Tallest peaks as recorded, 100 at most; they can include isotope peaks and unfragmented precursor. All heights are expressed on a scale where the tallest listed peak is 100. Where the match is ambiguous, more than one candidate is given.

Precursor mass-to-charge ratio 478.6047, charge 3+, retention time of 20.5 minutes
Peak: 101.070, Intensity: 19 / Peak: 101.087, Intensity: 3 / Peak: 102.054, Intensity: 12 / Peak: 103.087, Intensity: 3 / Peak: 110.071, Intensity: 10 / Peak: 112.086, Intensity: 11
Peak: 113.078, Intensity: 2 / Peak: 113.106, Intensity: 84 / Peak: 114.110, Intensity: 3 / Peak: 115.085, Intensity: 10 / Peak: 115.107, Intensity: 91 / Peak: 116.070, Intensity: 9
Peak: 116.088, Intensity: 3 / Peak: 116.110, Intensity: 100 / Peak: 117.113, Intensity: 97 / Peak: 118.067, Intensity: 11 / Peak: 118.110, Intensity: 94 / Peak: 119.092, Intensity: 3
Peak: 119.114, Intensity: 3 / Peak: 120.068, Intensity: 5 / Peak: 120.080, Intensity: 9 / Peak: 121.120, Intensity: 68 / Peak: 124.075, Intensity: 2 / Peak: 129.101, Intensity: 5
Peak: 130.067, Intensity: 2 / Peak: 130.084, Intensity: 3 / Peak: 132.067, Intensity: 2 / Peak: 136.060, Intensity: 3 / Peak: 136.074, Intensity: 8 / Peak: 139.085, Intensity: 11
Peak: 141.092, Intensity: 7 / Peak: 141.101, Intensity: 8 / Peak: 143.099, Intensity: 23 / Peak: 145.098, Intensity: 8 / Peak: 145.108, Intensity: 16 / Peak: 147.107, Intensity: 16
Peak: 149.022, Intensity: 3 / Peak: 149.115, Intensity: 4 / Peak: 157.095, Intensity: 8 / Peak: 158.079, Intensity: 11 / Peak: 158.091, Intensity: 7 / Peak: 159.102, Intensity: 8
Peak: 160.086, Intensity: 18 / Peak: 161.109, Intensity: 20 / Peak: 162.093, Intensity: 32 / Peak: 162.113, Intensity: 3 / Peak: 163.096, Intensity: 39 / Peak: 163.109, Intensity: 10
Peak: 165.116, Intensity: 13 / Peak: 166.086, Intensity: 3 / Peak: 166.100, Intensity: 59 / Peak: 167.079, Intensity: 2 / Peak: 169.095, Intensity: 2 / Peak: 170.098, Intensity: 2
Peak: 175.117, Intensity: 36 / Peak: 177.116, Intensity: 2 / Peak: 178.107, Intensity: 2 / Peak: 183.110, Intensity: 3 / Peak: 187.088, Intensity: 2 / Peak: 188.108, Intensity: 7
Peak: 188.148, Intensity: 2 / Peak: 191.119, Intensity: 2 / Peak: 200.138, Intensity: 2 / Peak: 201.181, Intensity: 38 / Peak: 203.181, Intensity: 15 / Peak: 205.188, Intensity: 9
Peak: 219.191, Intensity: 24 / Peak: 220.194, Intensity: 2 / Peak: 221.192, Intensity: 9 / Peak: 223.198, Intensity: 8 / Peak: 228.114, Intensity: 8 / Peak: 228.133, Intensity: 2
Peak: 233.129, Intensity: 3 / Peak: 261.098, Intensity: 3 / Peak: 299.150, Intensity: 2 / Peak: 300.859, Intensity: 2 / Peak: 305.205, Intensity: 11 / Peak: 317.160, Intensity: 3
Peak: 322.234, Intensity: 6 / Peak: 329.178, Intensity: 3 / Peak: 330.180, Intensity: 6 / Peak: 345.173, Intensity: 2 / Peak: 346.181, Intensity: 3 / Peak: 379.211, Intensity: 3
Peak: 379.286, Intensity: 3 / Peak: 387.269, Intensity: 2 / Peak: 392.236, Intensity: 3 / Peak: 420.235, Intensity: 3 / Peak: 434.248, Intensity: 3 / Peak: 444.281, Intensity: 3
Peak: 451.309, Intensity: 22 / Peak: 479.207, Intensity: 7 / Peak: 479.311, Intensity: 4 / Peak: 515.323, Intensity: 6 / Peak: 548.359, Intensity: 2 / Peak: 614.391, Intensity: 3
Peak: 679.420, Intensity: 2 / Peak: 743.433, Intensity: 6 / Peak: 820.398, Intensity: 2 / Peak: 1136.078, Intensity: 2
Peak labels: 101.070 imm. Q, 102.054 imm. E, 112.086 imm. R-17, 113.106 reporter, 114.110 reporter, 115.107 reporter, 116.110 reporter, 117.113 reporter, 118.110 reporter, 119.114 reporter, 121.120 reporter, 158.091 y1-17, 175.117 y1, 346.181 b3^2, 387.269 y3, 515.323 y4, 614.391 y5, 743.433 y6, 820.398 b4
Assignment: (itraq8)-RDDEVQVIR
How sure: good, 90%
Mods: an iTRAQ 8-plex tag on the N-terminus
Elemental formula: C53[13C]7H104N19[15N]O20
Calculated monoisotopic mass: 1432.7941 Da
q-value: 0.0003
From protein: GEO07453p1 (RpL26, Q9VVU2)
Location: 51-59

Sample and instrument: The origin of the sample is Drosophila melanogaster. The study asks how Wolbachia (wMel) infection changes the phosphoproteome of the male reproductive system of Drosophila melanogaster, in relation to spermatogenesis. Male reproductive systems from Wolbachia-infected flies and uninfected (Wolbachia-free) flies were compared in three biological replicates each using iTRAQ labelling and phosphopeptide enrichment. Experimental condition: material: male reproductive system (testis, accessory gland, ejaculatory duct, ejaculatory bulb); extract: TiO2 phosphopeptide enrichment; mixed conditions: Wolbachia wMel-infected and uninfected males, 3 replicates each. Proteins were digested with trypsin. How were the spectra acquired? On Q Exactive HF, using HCD.